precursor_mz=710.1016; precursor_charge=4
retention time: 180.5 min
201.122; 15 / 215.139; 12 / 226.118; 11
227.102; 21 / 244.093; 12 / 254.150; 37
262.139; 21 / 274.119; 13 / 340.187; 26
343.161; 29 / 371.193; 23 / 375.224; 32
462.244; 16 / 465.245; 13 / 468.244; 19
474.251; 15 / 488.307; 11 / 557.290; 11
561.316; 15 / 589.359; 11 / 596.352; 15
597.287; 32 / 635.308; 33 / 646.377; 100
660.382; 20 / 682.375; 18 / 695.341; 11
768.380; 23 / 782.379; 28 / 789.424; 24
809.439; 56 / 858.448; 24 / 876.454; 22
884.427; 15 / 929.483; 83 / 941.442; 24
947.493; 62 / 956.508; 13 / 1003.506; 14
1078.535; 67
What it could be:
#1 KIAEN[Deamidated]GFIEHEFFFGNFYGTLLDK [highly likely, 90%]
PTMs: deamidation on N5; Chemical formula: C136H189N29O38; Theoretical neutral mass: 2836.3748 Da; Intensity explained: 38%; Source protein: Guanylate kinase (gmk, Q8KFS5); Protein positions: 69-92; Taxon: Chlorobaculum tepidum; Observed mass: 2836.377 Da; Order not fixed by the main ion series: K1-N5, G6-E9, H10-E11, F14-G15, D23-K24
Fragment matches: 262.139 -> y_2, 375.224 -> y_3, 488.307 -> y_4, 589.359 -> y_5, 646.377 -> y_6, 809.439 -> y_7, 956.508 -> y_8, 557.290 -> b_5, 1003.506 -> b_9, 635.308 -> b_11++, 782.379 -> b_13++, 884.427 -> b_15++, 941.442 -> b_16++, 597.287 -> b_6-NH3

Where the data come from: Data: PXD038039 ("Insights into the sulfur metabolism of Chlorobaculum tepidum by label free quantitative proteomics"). Species sampled: Chlorobaculum tepidum TLS. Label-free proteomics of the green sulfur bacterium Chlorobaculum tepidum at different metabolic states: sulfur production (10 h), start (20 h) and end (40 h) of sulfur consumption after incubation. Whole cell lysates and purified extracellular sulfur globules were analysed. Conditions of this sample: material: whole cell lysate; time: 20 hours post incubation. Proteolytic enzyme: trypsin. The fragmentation method was HCD.